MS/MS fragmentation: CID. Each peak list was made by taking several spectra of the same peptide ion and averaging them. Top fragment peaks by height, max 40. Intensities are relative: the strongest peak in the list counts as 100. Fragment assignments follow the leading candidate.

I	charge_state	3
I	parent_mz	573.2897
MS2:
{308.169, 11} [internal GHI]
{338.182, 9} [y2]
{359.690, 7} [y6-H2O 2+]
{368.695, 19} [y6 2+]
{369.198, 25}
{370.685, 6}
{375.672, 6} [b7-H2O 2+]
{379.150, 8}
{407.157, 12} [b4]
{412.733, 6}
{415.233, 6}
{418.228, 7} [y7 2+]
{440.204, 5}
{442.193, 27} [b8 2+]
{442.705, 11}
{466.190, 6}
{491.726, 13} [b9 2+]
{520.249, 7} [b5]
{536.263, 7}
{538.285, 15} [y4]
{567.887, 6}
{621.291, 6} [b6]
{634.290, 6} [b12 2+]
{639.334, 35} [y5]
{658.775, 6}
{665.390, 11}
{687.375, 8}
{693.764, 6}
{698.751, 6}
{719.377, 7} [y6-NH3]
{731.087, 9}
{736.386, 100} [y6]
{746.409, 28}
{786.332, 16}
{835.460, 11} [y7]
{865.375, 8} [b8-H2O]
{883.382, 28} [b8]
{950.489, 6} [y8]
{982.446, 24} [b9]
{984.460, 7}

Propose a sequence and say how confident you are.
PDGHITFDVPTSLYR
Assignment confidence: firm

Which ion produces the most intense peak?
The ion y6 accounts for m/z 736.386: the last 6 residues (PTSLYR), charge 1+.

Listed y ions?
y2, y4, y5, y6, y7 and y8.

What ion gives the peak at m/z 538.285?
The ion y4 accounts for m/z 538.285: the last 4 residues (SLYR), charge 1+.

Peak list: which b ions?
b4, b5, b6, b8, b9 and b12.